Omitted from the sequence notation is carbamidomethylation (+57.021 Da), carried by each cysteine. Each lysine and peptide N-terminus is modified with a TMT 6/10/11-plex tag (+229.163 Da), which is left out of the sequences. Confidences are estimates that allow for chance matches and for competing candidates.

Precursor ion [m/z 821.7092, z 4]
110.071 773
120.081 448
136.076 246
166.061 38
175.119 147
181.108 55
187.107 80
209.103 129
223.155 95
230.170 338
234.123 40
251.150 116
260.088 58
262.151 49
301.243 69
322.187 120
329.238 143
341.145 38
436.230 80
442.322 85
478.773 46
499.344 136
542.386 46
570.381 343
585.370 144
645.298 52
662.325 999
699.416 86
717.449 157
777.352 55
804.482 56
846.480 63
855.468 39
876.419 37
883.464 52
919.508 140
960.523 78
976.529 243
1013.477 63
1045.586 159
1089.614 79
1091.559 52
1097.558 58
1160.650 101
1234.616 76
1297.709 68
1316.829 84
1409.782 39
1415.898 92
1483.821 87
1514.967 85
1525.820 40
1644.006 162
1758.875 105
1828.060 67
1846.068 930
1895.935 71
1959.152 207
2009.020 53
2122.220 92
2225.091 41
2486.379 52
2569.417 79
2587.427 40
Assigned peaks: 120.081 immonium F, 136.076 immonium Y, 175.119 y1, 230.170 cleaved tag, 262.151 y2, 585.370 y5, 699.416 y6, 846.480 y7, 876.419 y15-H2O^2, 960.523 y8, 1091.559 y9, 1316.829 b5, 1415.898 b6, 1514.967 b7, 1644.006 b8, 1828.060 b10-H2O, 1846.068 b10, 1959.152 b11, 2122.220 b12
Possible identities:
* KKGWEVVESDLYAMNFNPIISR [0.99]
Formula: C142[13C]12H242N33[15N]3O40S | Calculated monoisotopic mass: 3282.8043 Da | Error: +1.0 ppm | Matched intensity: 38% | Bond coverage: 14 of 21 | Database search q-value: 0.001 | From protein: NAD(P)H dehydrogenase [quinone] 1 (NQO1, P15559) | Protein's organism: Homo sapiens | Order taken from the database: K1-E5, S9-D10, P18-I20

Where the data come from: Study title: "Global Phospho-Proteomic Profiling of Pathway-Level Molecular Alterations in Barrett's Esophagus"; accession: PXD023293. This sample is of Homo sapiens origin. Digestion of the proteins employed trypsin. The mass spectrometer was Q Exactive HF-X. The software merged each recognised isotope cluster into one peak at charge 1.